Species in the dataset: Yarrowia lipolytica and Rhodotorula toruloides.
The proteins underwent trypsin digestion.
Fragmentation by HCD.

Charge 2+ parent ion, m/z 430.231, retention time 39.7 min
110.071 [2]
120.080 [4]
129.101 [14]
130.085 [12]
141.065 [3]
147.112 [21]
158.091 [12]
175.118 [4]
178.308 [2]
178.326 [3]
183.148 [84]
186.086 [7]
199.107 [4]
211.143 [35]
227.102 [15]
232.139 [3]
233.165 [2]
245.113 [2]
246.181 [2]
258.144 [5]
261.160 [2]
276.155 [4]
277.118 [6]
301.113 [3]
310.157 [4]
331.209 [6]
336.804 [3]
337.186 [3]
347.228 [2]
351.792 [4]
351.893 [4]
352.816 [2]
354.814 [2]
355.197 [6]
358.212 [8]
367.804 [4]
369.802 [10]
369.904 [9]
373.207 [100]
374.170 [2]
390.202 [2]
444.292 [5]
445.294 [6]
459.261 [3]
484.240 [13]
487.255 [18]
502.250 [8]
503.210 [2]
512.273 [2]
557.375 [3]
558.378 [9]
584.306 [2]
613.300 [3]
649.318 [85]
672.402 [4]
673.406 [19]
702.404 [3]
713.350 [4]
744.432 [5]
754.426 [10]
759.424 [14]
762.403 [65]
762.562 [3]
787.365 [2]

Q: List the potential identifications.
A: PLFEPEK (99%)

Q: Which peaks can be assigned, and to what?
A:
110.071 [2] n/a
120.080 [4] immonium F
129.101 [14] y1-H2O
130.085 [12] y1-NH3
141.065 [3] n/a
147.112 [21] y1
158.091 [12] n/a
175.118 [4] n/a
178.308 [2] n/a
178.326 [3] n/a
183.148 [84] a2
186.086 [7] n/a
199.107 [4] internal EP-CO
211.143 [35] b2
227.102 [15] internal EP
232.139 [3] n/a
233.165 [2] internal LF-CO
245.113 [2] n/a
246.181 [2] n/a
258.144 [5] y2-H2O
261.160 [2] internal LF
276.155 [4] y2
277.118 [6] internal FE
301.113 [3] n/a
310.157 [4] n/a
331.209 [6] n/a
336.804 [3] n/a
337.186 [3] n/a
347.228 [2] n/a
351.792 [4] n/a
351.893 [4] n/a
352.816 [2] n/a
354.814 [2] n/a
355.197 [6] y3-H2O
358.212 [8] b3
367.804 [4] n/a
369.802 [10] n/a
369.904 [9] n/a
373.207 [100] y3
374.170 [2] internal FEP
390.202 [2] internal LFE
444.292 [5] n/a
445.294 [6] n/a
459.261 [3] a4
484.240 [13] y4-H2O
487.255 [18] b4
502.250 [8] y4
503.210 [2] internal FEPE
512.273 [2] n/a
557.375 [3] n/a
558.378 [9] n/a
584.306 [2] b5
613.300 [3] n/a
649.318 [85] y5
672.402 [4] n/a
673.406 [19] n/a
702.404 [3] n/a
713.350 [4] b6
744.432 [5] n/a
754.426 [10] n/a
759.424 [14] n/a
762.403 [65] y6
762.562 [3] n/a
787.365 [2] n/a

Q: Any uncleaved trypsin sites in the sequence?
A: No, none.

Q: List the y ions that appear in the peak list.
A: y1, y2, y3, y4, y5 and y6.